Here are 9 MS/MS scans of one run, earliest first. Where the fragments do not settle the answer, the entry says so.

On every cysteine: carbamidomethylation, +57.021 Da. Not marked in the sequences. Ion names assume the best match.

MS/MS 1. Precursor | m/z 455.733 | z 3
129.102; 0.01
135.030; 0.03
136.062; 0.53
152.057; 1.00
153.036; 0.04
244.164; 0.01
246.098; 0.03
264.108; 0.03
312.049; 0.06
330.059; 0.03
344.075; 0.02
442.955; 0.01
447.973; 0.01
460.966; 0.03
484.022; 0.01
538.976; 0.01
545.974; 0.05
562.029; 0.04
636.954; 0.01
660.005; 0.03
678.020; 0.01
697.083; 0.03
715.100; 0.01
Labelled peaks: no assignments
Proposed sequence: no reliable match

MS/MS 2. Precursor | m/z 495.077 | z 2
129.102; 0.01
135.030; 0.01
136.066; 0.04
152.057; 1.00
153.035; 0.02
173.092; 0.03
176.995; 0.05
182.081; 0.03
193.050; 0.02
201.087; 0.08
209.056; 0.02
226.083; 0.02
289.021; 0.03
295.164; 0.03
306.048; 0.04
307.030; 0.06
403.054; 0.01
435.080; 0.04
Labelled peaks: no assignments
Proposed sequence: unassigned

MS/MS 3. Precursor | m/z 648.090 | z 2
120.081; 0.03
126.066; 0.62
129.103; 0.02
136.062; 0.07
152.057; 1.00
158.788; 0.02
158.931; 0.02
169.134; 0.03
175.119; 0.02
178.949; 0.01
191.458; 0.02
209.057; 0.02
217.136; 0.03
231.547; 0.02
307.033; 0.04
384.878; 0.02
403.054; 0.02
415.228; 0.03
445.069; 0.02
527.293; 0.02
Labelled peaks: no assignments
Proposed sequence: no confident match

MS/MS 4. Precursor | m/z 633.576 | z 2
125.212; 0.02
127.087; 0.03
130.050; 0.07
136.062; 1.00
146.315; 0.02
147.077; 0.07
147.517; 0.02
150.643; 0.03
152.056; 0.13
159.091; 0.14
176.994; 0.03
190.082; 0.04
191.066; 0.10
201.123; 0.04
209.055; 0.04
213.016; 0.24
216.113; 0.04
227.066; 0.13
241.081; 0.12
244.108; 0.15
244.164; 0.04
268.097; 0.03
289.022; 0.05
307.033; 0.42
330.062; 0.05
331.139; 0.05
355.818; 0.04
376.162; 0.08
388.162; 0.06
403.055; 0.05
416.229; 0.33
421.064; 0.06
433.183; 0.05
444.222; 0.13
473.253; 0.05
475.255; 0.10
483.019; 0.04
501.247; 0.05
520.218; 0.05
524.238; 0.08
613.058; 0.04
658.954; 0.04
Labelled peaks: no assignments
Proposed sequence: no reliable match

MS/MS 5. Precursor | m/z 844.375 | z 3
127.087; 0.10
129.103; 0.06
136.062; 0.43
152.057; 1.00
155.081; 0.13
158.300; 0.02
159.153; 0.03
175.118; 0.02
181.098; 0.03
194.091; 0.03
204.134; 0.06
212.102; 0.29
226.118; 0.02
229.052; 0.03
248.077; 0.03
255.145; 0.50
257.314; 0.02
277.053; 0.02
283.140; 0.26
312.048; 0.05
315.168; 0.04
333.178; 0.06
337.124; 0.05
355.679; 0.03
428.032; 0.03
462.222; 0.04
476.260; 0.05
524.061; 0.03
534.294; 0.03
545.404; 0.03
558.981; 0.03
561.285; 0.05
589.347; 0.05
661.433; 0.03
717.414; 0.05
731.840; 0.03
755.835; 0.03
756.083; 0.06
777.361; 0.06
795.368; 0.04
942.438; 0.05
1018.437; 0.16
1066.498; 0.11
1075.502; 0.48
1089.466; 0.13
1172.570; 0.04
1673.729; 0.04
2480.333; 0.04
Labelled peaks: no assignments
Proposed sequence: none found

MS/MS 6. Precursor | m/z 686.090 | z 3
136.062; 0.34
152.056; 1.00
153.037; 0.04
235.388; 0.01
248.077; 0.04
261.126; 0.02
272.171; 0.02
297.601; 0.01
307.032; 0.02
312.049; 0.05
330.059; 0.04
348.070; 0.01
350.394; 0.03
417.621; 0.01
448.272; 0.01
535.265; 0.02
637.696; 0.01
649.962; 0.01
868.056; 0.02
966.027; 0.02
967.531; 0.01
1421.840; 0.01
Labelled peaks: no assignments
Proposed sequence: no peptide assigned

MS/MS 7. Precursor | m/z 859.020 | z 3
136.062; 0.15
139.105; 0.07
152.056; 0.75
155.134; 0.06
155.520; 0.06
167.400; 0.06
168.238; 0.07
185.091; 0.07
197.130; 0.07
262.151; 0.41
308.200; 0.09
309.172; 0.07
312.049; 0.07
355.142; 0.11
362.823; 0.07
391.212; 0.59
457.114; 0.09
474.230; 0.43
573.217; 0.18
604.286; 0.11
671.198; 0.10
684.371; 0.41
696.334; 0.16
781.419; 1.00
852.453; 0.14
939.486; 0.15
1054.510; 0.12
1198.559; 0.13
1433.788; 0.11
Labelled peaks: no assignments
Proposed sequence: none found

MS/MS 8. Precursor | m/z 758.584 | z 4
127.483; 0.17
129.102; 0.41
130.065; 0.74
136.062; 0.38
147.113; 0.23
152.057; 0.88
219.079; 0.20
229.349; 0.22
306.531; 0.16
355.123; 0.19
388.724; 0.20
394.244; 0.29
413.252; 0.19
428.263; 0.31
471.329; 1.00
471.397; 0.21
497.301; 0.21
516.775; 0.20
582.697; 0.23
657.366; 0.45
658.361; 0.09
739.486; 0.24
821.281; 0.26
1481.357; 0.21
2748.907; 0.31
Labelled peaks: no assignments
Proposed sequence: no confident match

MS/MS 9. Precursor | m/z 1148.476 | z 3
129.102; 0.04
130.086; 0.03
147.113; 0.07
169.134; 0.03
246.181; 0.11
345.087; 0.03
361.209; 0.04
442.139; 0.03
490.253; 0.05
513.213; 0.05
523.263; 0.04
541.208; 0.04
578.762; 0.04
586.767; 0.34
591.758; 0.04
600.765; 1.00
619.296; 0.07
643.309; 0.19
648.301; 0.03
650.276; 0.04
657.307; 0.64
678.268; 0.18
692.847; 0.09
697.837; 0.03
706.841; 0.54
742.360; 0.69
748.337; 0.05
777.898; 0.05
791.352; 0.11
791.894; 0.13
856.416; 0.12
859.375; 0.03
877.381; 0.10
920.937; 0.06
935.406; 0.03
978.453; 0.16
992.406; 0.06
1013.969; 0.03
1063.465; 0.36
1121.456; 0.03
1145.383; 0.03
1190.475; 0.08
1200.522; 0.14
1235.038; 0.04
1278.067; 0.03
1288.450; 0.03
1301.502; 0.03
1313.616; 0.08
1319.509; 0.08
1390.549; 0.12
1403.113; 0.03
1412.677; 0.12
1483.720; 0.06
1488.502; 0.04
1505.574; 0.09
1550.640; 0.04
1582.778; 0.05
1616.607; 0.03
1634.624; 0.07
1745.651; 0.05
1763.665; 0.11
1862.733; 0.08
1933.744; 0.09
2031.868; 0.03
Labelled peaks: no assignments
Proposed sequence: not identified

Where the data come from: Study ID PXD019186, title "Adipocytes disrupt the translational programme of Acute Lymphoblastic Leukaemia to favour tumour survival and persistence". The sample is from Homo sapiens. Conditions of this sample: strain: Nalm-6; material: leukaemia cells isolated from co-culture; health: acute lymphoblastic leukaemia; medium: RPMI 1640 with 10% FBS; extract: phosphopeptides (TiO2 enrichment). The digest was prepared with trypsin. Analysis was carried out on Q Exactive.